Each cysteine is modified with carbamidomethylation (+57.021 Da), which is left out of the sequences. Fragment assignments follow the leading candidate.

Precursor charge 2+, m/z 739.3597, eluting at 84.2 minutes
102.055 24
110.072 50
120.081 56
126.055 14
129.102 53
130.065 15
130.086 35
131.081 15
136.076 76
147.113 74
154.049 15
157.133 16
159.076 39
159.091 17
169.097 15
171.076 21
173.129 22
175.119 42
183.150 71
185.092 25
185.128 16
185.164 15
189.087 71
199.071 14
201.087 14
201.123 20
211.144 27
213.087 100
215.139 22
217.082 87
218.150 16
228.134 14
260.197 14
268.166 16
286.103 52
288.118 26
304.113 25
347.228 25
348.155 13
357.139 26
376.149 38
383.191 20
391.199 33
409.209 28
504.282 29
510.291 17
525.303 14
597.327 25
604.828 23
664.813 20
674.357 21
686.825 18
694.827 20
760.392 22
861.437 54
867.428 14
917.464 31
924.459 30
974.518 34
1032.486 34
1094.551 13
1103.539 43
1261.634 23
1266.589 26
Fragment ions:
102.06,immonium E
129.10,y1-H2O
130.09,y1-NH3
136.08,immonium Y
147.11,y1
189.09,a2
199.07,b2-H2O
217.08,b2
260.20,y2
286.10,b3-H2O
288.12,int. ESA
304.11,b3
347.23,y3
357.14,b4-H2O
510.29,y4
597.33,y5
760.39,y6
861.44,y7
974.52,y8
1261.63,y11
Peptide call: SESAEITYSYSIK
Assignment confidence: firm
Modifications: none
Formula: C65H100N14O25
Calculated monoisotopic mass: 1476.6984 Da
Mass error: +4.4 ppm
Intensity explained: 40%
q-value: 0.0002
Source protein: Transmembrane 9 superfamily member (tag-123, O17388)
Location: 255-267
Observed mass: 1476.705 Da

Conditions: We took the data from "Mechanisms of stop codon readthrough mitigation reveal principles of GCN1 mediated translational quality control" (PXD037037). Species in the dataset: Caenorhabditis elegans and Homo sapiens. Proteins were digested with trypsin. The peptide ions were fragmented by HCD; the mass spectrometer was Q Exactive HF.